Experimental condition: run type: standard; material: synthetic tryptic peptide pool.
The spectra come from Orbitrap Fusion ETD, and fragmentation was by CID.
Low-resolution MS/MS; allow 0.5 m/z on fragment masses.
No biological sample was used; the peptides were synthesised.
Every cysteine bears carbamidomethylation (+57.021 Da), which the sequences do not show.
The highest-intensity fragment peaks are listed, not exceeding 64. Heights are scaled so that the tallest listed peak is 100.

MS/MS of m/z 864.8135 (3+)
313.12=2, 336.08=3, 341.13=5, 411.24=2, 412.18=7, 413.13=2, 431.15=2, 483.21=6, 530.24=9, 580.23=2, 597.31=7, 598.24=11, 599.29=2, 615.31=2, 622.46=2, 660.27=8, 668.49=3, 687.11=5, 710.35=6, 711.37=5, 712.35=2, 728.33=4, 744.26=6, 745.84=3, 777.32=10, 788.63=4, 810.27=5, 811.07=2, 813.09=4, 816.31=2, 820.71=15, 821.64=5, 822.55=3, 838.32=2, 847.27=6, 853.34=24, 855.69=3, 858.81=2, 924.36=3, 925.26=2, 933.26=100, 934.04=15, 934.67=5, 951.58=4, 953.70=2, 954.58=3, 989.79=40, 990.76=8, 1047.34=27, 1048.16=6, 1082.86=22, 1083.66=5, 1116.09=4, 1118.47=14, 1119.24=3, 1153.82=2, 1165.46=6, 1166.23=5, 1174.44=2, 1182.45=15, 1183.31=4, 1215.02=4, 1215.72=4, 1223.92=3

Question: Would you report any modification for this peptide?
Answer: Nope.

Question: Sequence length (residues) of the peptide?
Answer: It contains 25 residues.

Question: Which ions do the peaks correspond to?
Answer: y6 (668.49), y9 +GPE (951.58), y12^2 +RHQ (687.11), y15^2 +PAV (820.71), y17^2 +PQ (933.26), y18^2 +I (989.79), y18^3 (660.27), y19^2 +D (1047.34), y20^2 +A (1082.86), y21^2 +A (1118.47), y22^2 +A (1153.82), y23^2 +G (1182.45), b7 (615.31), b8 +I (728.33), b4-NH3 (341.13), b5-NH3 (412.18), b6-NH3 (483.21), b7-H2O (597.31), b7-NH3 (598.24), b8-H2O (710.35), b23-H2O^3 (777.32), b5-NH3 13C (413.13), b7-NH3 13C (599.29)

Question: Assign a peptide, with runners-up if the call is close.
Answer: QTGAAADIPQPAVRHQGPEPLLVVK
Estimated probability: 0.99

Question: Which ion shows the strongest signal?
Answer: m/z 933.26, ion y17^2, the last 17 residues (PQPAVRHQGPEPLLVVK), charge 2+.

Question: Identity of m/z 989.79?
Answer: The signal at m/z 989.79 is annotated y18^2: the last 18 residues (IPQPAVRHQGPEPLLVVK), charge 2+.

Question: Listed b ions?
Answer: b7 and b8.